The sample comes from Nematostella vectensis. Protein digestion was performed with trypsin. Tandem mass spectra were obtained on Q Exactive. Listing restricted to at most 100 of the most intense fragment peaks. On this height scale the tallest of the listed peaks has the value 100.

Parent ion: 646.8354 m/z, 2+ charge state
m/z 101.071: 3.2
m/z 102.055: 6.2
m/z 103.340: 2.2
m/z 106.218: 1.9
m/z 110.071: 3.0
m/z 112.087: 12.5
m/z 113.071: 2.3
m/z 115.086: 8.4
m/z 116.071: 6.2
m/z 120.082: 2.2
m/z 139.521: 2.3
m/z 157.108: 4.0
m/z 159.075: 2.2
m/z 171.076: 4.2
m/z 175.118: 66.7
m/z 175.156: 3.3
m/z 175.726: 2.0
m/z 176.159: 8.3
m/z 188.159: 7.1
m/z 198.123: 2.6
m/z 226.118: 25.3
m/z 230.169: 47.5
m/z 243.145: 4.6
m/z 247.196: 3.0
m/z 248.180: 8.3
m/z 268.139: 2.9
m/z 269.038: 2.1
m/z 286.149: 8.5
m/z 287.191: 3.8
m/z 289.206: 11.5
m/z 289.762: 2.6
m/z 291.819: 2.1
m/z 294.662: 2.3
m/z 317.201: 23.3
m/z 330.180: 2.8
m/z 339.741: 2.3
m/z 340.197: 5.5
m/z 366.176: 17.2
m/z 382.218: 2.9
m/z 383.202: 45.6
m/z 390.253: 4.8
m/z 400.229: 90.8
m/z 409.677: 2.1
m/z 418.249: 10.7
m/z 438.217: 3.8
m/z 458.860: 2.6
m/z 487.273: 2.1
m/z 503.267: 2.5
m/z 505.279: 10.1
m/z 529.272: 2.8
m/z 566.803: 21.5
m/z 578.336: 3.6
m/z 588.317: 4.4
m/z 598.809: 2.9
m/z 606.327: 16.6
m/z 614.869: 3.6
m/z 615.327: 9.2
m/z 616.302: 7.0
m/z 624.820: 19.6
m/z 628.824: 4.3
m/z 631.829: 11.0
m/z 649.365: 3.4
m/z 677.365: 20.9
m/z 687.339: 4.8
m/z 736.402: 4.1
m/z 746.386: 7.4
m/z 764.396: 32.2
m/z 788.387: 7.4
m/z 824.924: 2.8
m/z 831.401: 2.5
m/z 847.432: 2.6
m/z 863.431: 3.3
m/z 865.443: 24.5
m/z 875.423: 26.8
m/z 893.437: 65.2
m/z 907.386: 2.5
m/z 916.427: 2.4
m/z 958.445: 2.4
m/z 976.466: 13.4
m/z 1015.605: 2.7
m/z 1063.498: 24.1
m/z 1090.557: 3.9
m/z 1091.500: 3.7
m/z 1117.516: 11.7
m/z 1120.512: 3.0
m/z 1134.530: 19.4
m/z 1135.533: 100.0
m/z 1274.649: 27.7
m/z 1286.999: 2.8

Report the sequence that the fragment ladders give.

The precursor, m/z 646.8354 with charge state 2+, has neutral mass 1291.656 Da.

From a start of water plus a proton (19.018), the y ions read from the C-terminal end:
y1 175.118: +156.100 = R
y3 400.229: +225.111 = perhaps P + Q (order unknown)
y4 529.272: +129.043 = E
y5 616.302: +87.030 = S
y6 687.339: +71.037 = A
y7 788.387: +101.048 = T
y8 875.423: +87.036 = S
y9 976.466: +101.043 = T
The whole peptide (MH+) lies 316.20 above the last y ion, matching S with the terminal +229.16

With a proton (1.007) as the starting point, the b ladder from the N-terminus reads:
b1 317.201: +316.194 = S with the terminal +229.16
b2 418.249: +101.048 = T
b3 505.279: +87.030 = S
b4 606.327: +101.048 = T
b5 677.365: +71.038 = A
b6 764.396: +87.031 = S
b7 893.437: +129.041 = E
Between the last b ion and the whole peptide (MH+ - H2O): 381.22 = residues not identified by this step

That gives (tmt)-STSTASE[225.111 Da]R; these steps do not settle the rest.

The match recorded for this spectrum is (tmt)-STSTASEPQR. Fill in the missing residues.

PQ weighs 225.111, for the gap of 225.111.
The peptide's calculated mass is 1291.657 Da.

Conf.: secure, 99%
Fragment annotation: 101.07 is immonium Q, 102.06 is immonium E, 112.09 is immonium R-NH3, 157.11 is y1-H2O, 159.08 is internal AS, 175.12 is y1, 198.12 is internal PQ-CO, 226.12 is internal PQ, 230.17 is cleaved tag, 286.15 is y2-NH3, 289.21 is a1, 317.20 is b1, 382.22 is y3-H2O, 383.20 is y3-NH3, 390.25 is a2, 400.23 is y3, 418.25 is b2, 438.22 is y8²⁺, 487.27 is b3-H2O, 505.28 is b3, 529.27 is y4, 578.34 is a4, 588.32 is b4-H2O, 606.33 is b4, 616.30 is y5, 649.37 is a5, 677.37 is b5, 687.34 is y6, 736.40 is a6, 746.39 is b6-H2O, 764.40 is b6, 788.39 is y7, 865.44 is a7, 875.42 is y8, 893.44 is b7, 976.47 is y9